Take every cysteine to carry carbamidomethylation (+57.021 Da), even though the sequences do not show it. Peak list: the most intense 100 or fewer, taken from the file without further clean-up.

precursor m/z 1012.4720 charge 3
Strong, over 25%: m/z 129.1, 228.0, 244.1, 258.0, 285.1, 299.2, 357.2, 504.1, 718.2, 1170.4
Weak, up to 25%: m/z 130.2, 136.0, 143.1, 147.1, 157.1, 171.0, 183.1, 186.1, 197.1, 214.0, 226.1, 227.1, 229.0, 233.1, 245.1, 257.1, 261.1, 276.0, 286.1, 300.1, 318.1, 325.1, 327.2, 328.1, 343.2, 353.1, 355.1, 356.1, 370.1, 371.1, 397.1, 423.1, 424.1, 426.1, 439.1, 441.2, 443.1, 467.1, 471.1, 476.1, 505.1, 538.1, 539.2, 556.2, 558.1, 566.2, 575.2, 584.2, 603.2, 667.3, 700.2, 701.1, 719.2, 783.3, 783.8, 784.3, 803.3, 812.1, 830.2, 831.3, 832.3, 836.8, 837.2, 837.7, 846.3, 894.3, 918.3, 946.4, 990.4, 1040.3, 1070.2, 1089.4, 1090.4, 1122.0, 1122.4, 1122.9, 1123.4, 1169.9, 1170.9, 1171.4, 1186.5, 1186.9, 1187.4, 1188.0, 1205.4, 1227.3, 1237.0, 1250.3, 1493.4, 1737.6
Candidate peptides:
#1 IGGVAADLPYGWVDKCEDFCDYFLPK [firm, 99%]
Calculated mass: 3034.3881 Da
Precursor error: +2.0 ppm
Backbone bonds with an ion: 13 of 25
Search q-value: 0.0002
Observed mass: 3034.394 Da
Assignments: 129.1 (y1-H2O), 136.0 (immonium Y), 143.1 (a2), 147.1 (y1), 171.0 (b2), 226.1 (y2-H2O), 228.0 (b3), 244.1 (y2), 299.2 (a4), 327.2 (b4), 357.2 (y3), 370.1 (a5), 441.2 (a6), 504.1 (y4), 505.1 (y4 isotope), 556.2 (a7), 566.2 (b7-H2O), 584.2 (b7), 667.3 (y5), 918.3 (y14²⁺), 1089.4 (y8), 1170.4 (y18²⁺), 1186.5 (y9-H2O), 1187.4 (y9-NH3), 1493.4 (y11)

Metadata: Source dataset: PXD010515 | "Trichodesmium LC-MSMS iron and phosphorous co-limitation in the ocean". The sample was obtained from Trichodesmium erythraeum IMS101. Sample details: strain: IMS101. Digestion of the proteins employed trypsin. Spectra were acquired on Orbitrap Fusion. Fragments were measured at unit resolution, so match them within 0.5 m/z.